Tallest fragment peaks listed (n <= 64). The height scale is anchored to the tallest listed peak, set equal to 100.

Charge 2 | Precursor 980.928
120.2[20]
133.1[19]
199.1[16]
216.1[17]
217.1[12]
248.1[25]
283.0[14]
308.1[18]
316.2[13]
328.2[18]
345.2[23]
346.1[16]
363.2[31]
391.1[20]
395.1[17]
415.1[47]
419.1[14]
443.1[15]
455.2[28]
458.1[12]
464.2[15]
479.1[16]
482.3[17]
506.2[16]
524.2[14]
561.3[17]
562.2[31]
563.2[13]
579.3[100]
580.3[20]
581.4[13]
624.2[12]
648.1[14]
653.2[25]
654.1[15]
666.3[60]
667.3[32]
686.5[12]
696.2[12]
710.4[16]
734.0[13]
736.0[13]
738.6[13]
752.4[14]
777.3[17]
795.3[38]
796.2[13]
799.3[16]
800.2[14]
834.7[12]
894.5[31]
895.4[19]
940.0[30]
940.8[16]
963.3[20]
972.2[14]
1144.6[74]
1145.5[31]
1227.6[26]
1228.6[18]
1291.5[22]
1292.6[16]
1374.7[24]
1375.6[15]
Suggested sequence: QSFC(cam)FM(ox)YSVESPSFTK - 99%
Elemental formula: C88H125N19O28S2
Theoretical neutral mass: 1959.8383 Da
Backbone bonds with an ion: 11 of 15
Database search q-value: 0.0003
Protein: Tocopherol cyclase (LOC101263925, A0A3Q7HS19)
Location: 116-131
Taxon: Solanum lycopersicum
Matched peaks: 248.1: y2, 395.1: y3, 482.3: y4, 579.3: y5, 666.3: y6, 795.3: y7, 894.5: y8, 1144.6: y10, 1291.5: y11, 216.1: b2, 363.2: b3, 561.3: y5-H2O, 562.2: y5-NH3, 777.3: y7-H2O, 199.1: b2-NH3, 345.2: b3-H2O, 506.2: b4-NH3, 653.2: b5-NH3, 799.3: b6-H2O, 963.3: b7-NH3, 563.2: y5-NH3 13C, 580.3: y5 13C, 667.3: y6 13C, 796.2: y7 13C, 895.4: y8 13C, 1145.5: y10 13C, 1292.6: y11 13C

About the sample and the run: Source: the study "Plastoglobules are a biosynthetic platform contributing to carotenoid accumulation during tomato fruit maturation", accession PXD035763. The biological source of the sample is Solanum lycopersicum. Plastoglobules were isolated from chloroplasts of mature green tomato fruit and chromoplasts of ripe red fruit. Their proteomes were compared to test whether chromoplast plastoglobules act as a carotenoid biosynthesis platform. Two independent biological replicates were analysed per plastid type. Sample details: strain: Micro-Tom; material: fruit plastoglobules. The protein sample was treated with trypsin for digestion. The peptides were measured on Orbitrap Exploris 480. Expect fragment mass errors of up to 0.5 m/z.